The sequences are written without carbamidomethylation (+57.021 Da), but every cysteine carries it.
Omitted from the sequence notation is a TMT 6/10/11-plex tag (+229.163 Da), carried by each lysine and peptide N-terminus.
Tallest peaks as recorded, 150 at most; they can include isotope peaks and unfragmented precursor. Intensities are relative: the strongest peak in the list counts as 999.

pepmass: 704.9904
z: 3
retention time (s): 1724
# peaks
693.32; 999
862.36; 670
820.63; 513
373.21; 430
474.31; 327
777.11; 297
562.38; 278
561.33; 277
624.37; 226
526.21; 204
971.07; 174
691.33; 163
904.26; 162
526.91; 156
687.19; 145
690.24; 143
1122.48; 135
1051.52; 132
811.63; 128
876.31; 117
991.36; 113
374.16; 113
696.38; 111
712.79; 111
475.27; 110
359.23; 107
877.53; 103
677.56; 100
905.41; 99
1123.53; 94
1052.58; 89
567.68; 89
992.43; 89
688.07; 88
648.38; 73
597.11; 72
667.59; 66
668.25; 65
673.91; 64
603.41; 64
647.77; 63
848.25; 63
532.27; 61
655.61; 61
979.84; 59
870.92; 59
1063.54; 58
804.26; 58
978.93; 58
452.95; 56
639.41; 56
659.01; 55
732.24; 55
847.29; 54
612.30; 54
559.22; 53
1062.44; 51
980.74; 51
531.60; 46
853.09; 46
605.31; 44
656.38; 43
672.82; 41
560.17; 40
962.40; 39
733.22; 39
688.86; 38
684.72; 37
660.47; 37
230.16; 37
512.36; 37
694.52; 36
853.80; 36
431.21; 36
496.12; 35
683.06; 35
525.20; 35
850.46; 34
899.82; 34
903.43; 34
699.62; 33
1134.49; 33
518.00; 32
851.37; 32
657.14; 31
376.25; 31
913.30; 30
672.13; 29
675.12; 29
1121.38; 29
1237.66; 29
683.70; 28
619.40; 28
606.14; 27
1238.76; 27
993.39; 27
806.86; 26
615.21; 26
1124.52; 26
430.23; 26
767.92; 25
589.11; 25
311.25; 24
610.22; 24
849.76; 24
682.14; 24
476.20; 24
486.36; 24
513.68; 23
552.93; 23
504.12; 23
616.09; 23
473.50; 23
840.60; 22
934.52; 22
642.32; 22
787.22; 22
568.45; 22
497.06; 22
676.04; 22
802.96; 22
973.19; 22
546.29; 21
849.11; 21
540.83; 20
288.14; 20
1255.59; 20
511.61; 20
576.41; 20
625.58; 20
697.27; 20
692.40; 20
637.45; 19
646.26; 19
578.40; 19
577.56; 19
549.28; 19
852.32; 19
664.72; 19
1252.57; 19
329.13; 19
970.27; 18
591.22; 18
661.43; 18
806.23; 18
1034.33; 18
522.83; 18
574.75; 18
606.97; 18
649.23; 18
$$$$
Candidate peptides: {"EPFEDGFAN[Deamidated]GEESTPTR": "very strong"}
Modified residues: deamidation on N9 | Molecular formula: C88[13C]4H134N21[15N]O35 | Monoisotopic mass: 2111.9486 Da | Bonds covered: 12 of 16 | Protein: Solute carrier family 12 member 2 (SLC12A2, P55011) | Location: 253-269 | Precursor neutral mass: 2111.949 Da | Order not shown by the fragments: P2-F3, G10-E11, P15-R17
Interpreted peaks: 373.21 [y3]; 474.31 [y4]; 561.33 [y5]; 690.24 [y6]; 876.31 [y8]; 991.36 [y9]; 1062.44 [y10]; 691.33 [y13++]; 359.23 [b1]; 603.41 [b3]; 732.24 [b4]; 847.29 [b5]; 904.26 [b6]; 1051.52 [b7]; 526.21 [b7++]; 1122.48 [b8]; 1237.66 [b9]; 712.79 [b11++]; 777.11 [b12++]; 820.63 [b13++]; 374.16 [y3 iso1]; 475.27 [y4 iso1]; 905.41 [b6 iso1]; 992.43 [y9 iso1]; 1052.58 [b7 iso1]; 1123.53 [b8 iso1]; 1238.76 [b9 iso1]

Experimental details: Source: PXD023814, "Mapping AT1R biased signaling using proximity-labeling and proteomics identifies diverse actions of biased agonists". Sample source (organism): Homo sapiens. The sample: material: cells (streptavidin-enriched proximity-labeled proteins); genotype: doxycycline-inducible AT1R-APEX overexpression; extract: biotin-streptavidin enrichment; method: TMT multiplexed labeling, Orbitrap. Enzymatic digestion was performed using trypsin. Peptide fragmentation: CID. Fragment tolerance: 0.5 m/z.